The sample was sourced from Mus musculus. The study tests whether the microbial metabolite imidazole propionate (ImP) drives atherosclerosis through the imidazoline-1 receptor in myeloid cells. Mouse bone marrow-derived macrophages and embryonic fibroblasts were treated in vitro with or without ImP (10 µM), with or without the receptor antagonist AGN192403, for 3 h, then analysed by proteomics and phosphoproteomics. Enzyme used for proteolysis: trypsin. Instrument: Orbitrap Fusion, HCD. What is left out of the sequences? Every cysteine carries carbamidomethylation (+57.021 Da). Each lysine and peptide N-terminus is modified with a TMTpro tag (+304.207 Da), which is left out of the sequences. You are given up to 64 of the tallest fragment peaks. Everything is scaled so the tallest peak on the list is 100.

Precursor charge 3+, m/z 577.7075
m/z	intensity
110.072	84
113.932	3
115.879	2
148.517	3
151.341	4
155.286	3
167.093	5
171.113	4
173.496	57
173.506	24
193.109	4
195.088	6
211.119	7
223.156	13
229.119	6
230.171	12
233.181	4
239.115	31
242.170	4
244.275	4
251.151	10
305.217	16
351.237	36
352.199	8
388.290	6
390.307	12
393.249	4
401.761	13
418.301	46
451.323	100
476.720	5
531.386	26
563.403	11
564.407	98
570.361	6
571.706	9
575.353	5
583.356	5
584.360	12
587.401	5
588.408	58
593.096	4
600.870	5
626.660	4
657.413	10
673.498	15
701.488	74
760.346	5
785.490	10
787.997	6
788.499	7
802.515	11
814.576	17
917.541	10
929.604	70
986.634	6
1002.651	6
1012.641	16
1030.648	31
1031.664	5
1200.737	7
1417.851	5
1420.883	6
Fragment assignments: {"451.323": "y1 +K", "564.407": "y2 +L", "351.237": "y3^2 +H", "802.515": "y4 +T", "401.761": "y4^2", "917.541": "y5 +D", "1200.737": "y8 +GLL", "600.870": "y8^2", "657.413": "y9^2 +L", "418.301": "b1 +I", "531.386": "b2 +L", "588.408": "b3 +G", "701.488": "b4 +L", "814.576": "b5 +L", "929.604": "b6 +D", "1030.648": "b7 +T", "584.360": "b8^2 +H", "785.490": "y4-NH3", "393.249": "y4-NH3^2", "1012.641": "b7-H2O", "575.353": "b8-H2O^2", "390.307": "a1", "673.498": "a4", "1002.651": "a7", "571.706": "parent-H2O^3", "171.113": "internal LG", "211.119": "internal TH-CO", "223.156": "internal HL-CO", "229.119": "internal LD", "239.115": "internal TH", "251.151": "internal HL", "352.199": "internal THL", "110.072": "H immonium", "305.217": "whole tag"}
Call: ILGLLDTHLK - 99%
Chemical formula: C68[13C]14H141N15[15N]4O20 | Calculated mass: 1730.0951 Da | Intensity explained: 80% | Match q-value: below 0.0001 | From protein: Elongation factor 1-gamma (Eef1g, Q9D8N0) | Residues: 138-147 | Measured neutral mass: 1730.101 Da